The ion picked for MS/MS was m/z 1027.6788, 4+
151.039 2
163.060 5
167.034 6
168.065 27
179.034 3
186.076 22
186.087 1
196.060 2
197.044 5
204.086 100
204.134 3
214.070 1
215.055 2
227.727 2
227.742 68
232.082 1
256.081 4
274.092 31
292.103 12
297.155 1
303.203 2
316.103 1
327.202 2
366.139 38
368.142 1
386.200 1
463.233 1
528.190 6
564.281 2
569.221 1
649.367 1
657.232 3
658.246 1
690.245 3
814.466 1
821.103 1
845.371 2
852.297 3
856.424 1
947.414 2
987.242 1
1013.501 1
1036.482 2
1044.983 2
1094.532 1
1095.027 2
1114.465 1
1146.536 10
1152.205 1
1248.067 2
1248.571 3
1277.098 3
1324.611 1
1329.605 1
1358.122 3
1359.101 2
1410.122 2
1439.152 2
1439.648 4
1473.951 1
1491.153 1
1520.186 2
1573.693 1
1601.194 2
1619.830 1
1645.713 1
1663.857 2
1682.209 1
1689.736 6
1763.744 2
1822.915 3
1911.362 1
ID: VINFYAGANQSM(ox)NVTC(cam)VGK with an N-glycan of about 2019 Da, composition not settled 90%
Neutral mass: 4106.686 Da
Labelled peaks: 204.134 [y2], 303.203 [y3], 463.233 [y4], 564.281 [y5], 327.202 [b3], 168.065 [ox HexNAc-2H2O], 186.076 [ox HexNAc-H2O], 204.086 [ox HexNAc], 274.092 [ox NeuAc-H2O], 292.103 [ox NeuAc], 366.139 [ox HexHexNAc], 528.190 [ox Hex2HexNAc], 657.232 [ox HexHexNAcNeuAc], 1146.536 [Y1^2], 1248.067 [Y2^2], 1410.122 [Y4^2], 1491.153 [Y5^2], 186.087 [int AN], 1248.571 [Y2^2+i]

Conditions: Enzyme used for proteolysis: trypsin. Precursor fragmentation: HCD.